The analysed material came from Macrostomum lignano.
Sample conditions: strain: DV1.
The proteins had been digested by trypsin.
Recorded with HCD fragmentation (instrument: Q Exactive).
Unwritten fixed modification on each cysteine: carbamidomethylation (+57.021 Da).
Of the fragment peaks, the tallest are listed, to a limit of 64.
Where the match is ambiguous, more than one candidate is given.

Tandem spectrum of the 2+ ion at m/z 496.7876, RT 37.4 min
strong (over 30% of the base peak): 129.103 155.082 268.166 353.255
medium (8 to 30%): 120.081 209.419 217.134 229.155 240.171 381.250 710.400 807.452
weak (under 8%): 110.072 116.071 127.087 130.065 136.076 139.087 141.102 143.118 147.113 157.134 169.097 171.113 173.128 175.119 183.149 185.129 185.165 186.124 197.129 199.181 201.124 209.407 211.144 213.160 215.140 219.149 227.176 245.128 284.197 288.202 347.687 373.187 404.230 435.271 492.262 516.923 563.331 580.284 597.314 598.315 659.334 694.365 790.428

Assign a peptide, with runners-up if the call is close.
GKPFQFRL [99%]

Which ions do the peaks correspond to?
y6 = 807.452 | imm F = 120.081 | y5 = 710.400 | y4 = 563.331 | b2 = 186.124 | y6^2+ = 404.230 | b2-NH3 = 169.097 | y3 = 435.271 | y6-NH3 = 790.428 | y2 = 288.202

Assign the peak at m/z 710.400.
m/z 710.400: y5, the last 5 residues (FQFRL), charge 1+.

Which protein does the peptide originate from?
peptidylprolyl isomerase (BOX15_Mlig028979g1, A0A267F7U4), residues 44 to 51.